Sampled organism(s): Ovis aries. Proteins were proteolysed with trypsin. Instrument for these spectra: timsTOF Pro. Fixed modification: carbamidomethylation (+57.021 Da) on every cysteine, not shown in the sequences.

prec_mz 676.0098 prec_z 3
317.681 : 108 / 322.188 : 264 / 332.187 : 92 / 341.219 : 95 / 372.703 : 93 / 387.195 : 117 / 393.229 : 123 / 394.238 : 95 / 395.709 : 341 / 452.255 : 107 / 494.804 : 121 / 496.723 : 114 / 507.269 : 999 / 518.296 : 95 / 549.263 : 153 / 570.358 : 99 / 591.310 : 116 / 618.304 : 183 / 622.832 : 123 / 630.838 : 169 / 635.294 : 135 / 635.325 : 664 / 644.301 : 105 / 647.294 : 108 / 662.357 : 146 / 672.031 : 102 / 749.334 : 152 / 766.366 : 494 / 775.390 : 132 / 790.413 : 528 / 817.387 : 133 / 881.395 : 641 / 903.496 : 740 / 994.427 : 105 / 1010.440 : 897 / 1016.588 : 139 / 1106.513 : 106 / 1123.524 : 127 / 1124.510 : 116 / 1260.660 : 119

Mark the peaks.
y2 +FR	322.19
y3 +A	393.23
y4 +N	507.27
y5 +Q	635.33
y6 +M	766.37
y7 +D	881.40
y8 +E	1010.44
y9 +L	1123.52
b5	591.31
b6 +A	662.36
b7 +Q	790.41
b7 2+	395.71
b8 +L	903.50
b8 2+	452.26
b9 +L	1016.59
b11 +ED	1260.66
b11 2+	630.84
b14 2+ +MQN	817.39
y5-NH3	618.30
y6-NH3	749.33
y8-H2O 2+	496.72
y9-NH3	1106.51
b7-NH3 2+	387.20

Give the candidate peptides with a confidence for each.
IKADYAQLLEDMQNAFR
How sure: 0.99
Next best: nothing close

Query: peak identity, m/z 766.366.
m/z 766.366 is assigned as y6, that is, the last 6 residues (MQNAFR), charge 1+.